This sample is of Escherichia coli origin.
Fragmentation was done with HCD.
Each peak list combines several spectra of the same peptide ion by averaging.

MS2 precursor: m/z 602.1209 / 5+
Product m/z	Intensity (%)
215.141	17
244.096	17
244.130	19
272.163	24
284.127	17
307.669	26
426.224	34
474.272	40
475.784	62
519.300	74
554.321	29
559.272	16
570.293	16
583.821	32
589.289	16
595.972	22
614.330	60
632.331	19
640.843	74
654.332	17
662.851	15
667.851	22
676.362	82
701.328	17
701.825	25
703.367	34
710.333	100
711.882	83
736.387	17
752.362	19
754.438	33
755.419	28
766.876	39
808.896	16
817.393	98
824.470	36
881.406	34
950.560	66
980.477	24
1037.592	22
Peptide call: GSQQLQLKPGESAFIAANESPVTVKGHGR (90%)
Formula: C130H212N40O42 | Calculated monoisotopic mass: 3005.5683 Da | Share of listed intensity explained: 56% | Bonds covered: 11 of 28 | Protein: Mannose-6-phosphate isomerase (manA, P00946) | Residues: 355-383 | Order not fixed by the main ion series: G1-G10, S12-A13, N18-S20, P21-V22, T23-V24, G26-R29
Fragment matches: 244.096 (int NE), 284.127 (int PGE), 426.224 (y4+), 475.784 (y9++), 519.300 (b10++), 554.321 (y5+), 583.821 (b11++), 614.330 (y18+++), 632.331 (y12-NH3++), 640.843 (y12++), 654.332 (b13-NH3++), 662.851 (b13++), 667.851 (y13-NH3++), 676.362 (y13++), 703.367 (y14-NH3++), 711.882 (y14++), 736.387 (b14++), 754.438 (y7+), 950.560 (y9+), 1037.592 (b10+)